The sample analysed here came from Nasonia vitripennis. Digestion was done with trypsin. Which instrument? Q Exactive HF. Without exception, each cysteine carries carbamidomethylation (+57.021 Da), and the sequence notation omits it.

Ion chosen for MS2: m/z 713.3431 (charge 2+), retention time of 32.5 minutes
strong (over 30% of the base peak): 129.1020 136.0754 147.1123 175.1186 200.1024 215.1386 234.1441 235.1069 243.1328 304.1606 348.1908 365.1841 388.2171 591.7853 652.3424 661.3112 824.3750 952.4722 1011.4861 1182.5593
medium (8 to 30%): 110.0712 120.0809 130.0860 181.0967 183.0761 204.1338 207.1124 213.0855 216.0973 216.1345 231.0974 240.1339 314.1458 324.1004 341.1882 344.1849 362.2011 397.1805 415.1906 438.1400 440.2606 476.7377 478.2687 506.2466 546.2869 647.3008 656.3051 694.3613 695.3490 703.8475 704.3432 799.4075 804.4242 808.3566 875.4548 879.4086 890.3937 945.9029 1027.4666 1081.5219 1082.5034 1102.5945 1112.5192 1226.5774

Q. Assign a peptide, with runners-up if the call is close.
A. AQNTPDFPDVHGK, probability 0.99

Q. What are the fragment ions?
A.
- Imm-H, 110.0712
- Imm-F, 120.0809
- y1-H2O, 129.1020
- y1-NH3, 130.0860
- y1, 147.1123
- b2-NH3, 183.0761
- b2, 200.1024
- y2, 204.1338
- b3, 314.1458
- y3, 341.1882
- b4-H2O, 397.1805
- b4, 415.1906
- y4, 440.2606
- y9 2+, 506.2466
- y6, 652.3424
- y7, 799.4075
- y9, 1011.4861
- y11, 1226.5774
Further peaks fit a co-eluting peptide: LETEKYDLEER, 2+, precursor 712.85. Ions: y1 175.1186, b2 243.1328, y2 304.1606, y4 546.2869, y5 661.3112, y6 824.3750, b7 879.4086, y7 952.4722, y9 1182.5593